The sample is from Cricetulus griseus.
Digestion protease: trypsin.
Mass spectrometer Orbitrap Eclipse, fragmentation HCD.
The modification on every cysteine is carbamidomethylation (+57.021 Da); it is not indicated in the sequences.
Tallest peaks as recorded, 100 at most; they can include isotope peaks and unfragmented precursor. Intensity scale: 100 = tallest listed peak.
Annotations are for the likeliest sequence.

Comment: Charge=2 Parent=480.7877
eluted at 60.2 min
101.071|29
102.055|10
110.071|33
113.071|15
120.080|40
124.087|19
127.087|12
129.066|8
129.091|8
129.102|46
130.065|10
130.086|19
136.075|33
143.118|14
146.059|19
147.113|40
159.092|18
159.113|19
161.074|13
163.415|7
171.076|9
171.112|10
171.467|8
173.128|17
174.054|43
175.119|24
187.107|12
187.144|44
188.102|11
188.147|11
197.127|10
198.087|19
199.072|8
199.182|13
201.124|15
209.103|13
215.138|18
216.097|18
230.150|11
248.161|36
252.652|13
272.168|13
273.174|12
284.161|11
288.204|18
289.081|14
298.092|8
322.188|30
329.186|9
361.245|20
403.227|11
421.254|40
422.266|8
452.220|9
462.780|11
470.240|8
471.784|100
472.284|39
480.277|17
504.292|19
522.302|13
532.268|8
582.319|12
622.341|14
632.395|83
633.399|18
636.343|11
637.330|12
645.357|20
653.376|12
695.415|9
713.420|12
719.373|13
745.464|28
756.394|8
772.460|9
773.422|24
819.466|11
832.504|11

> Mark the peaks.
147.113 → y1
248.161 → y2
361.245 → y3
632.395 → y6
832.504 → y8
216.097 → b2
329.186 → b3
713.420 → b7
129.102 → y1-H2O
130.086 → y1-NH3
230.150 → y2-H2O
198.087 → b2-H2O
199.072 → b2-NH3
582.319 → b6-H2O
695.415 → b7-H2O
101.071 → a1
188.102 → a2
471.784 → parent-H2O++
472.284 → parent-H2O++ M+1
633.399 → y6 M+1

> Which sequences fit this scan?
QSIGTLLTK, 99%

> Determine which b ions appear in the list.
b2, b3 and b7.

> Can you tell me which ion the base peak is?
The ion at m/z 471.784 is parent-H2O++, corresponding to the whole peptide after loss of water.